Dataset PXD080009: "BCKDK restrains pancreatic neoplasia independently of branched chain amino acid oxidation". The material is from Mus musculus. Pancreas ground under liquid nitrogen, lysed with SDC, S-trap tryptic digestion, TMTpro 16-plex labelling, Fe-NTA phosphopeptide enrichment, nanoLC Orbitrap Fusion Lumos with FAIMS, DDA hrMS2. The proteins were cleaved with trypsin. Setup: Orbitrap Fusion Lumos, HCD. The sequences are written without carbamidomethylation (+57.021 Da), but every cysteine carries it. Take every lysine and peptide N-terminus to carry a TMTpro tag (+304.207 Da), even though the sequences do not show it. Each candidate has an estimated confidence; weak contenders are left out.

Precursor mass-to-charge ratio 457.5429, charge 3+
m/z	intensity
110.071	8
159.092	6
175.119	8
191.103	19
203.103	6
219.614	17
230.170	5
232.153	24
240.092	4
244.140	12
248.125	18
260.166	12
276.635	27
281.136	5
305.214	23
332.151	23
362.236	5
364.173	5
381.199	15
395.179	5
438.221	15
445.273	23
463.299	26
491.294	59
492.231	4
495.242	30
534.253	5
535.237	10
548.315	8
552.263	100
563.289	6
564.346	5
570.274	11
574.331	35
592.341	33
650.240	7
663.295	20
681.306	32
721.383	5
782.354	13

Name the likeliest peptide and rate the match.
WTEGGGHS[Phospho]R, probability 99%

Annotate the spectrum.
m/z 110.071: immonium H
m/z 159.092: immonium W
m/z 175.119: y1
m/z 191.103: y3-98^2
m/z 219.614: y4-98^2
m/z 240.092: y3^2
m/z 244.140: y2-98
m/z 248.125: y5-98^2
m/z 276.635: y6-98^2
m/z 305.214: cleaved tag
m/z 381.199: y3-98
m/z 438.221: y4-98
m/z 463.299: a1
m/z 491.294: b1
m/z 495.242: y5-98
m/z 552.263: y6-98
m/z 564.346: a2
m/z 574.331: b2-18
m/z 592.341: b2
m/z 650.240: y6
m/z 681.306: y7-98
m/z 721.383: b3
m/z 782.354: y8-98

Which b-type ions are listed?
b1, b2 and b3.